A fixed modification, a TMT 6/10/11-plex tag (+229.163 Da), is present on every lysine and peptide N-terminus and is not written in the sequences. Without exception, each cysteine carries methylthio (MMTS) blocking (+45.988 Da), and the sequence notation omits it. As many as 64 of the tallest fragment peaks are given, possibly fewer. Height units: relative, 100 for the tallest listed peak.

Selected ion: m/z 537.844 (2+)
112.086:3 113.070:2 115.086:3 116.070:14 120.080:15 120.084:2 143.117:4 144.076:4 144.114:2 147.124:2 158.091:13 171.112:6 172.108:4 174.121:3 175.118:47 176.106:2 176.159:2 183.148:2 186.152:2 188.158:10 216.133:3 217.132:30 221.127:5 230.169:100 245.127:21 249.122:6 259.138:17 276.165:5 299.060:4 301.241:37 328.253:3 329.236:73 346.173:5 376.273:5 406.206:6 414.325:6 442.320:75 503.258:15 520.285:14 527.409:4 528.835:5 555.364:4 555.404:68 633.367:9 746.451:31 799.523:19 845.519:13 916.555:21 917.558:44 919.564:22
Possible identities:
#1 VLLPFTR: 98%
Mods: only the fixed ones; Elemental formula: C49[13C]4H88N11[15N]O11; Calculated mass: 1073.6800 Da; Intensity explained: 77%; Measured neutral mass: 1073.673 Da; Stretches of unproven order: P4-F5
Assignments:
112.086 3 R-NH3 immonium
113.070 2 unknown
115.086 3 unknown
116.070 14 unknown
120.080 15 F immonium
120.084 2 unknown
143.117 4 unknown
144.076 4 unknown
144.114 2 unknown
147.124 2 unknown
158.091 13 y1-NH3
171.112 6 unknown
172.108 4 unknown
174.121 3 unknown
175.118 47 y1
176.106 2 unknown
176.159 2 unknown
183.148 2 unknown
186.152 2 unknown
188.158 10 unknown
216.133 3 unknown
217.132 30 PF-CO internal
221.127 5 FT-CO internal
230.169 100 cleaved tag
245.127 21 PF internal
249.122 6 FT internal
259.138 17 y2-NH3
276.165 5 y2
299.060 4 unknown
301.241 37 a1
328.253 3 unknown
329.236 73 b1
346.173 5 PFT internal
376.273 5 unknown
406.206 6 y3-NH3
414.325 6 a2
442.320 75 b2
503.258 15 y4-NH3
520.285 14 y4
527.409 4 a3
528.835 5 parent-H2O++
555.364 4 unknown
555.404 68 b3
633.367 9 y5
746.451 31 y6
799.523 19 b5
845.519 13 unknown
916.555 21 unknown
917.558 44 unknown
919.564 22 unknown

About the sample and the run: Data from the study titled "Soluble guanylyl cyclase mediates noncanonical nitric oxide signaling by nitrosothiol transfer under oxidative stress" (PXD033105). Species listed for the study: Mus musculus and Rattus norvegicus. Enzyme used for proteolysis: trypsin. Tandem mass spectra were obtained on Q Exactive HF.